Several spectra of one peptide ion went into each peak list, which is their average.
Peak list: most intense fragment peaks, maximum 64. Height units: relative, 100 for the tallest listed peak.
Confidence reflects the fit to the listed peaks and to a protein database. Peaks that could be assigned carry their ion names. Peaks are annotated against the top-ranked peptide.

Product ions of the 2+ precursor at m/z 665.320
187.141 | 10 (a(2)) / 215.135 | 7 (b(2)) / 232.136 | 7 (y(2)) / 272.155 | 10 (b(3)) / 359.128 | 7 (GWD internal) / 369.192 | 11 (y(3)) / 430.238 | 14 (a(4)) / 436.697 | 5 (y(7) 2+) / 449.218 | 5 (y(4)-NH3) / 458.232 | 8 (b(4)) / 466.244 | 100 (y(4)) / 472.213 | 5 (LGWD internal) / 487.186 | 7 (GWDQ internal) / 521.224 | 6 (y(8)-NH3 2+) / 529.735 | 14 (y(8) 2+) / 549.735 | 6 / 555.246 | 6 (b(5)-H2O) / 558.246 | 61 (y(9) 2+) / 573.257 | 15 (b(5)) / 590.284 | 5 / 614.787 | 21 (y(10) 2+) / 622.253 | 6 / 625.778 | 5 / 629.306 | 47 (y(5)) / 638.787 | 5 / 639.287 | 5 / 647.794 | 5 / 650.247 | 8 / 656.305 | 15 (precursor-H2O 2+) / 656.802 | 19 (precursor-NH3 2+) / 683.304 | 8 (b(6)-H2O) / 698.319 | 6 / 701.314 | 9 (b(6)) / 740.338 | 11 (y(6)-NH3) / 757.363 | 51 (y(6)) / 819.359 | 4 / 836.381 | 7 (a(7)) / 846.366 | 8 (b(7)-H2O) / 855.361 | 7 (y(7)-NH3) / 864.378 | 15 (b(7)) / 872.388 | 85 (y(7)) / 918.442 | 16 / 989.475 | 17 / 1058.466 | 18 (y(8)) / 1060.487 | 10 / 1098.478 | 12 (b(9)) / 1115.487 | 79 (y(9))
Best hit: TLGWDQYPHGR
Confidence: very strong, 99%
Also possible: none found
Chemical formula: C60H84N18O17; Explained intensity: 88%; Bond coverage: 9 of 10; Protein match: Methylenetetrahydrofolate reductase (NADH) 1 (Q9SE94); Order not shown by the fragments: G10-R11

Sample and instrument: This one is from Zea mays. MS/MS fragmentation: CID.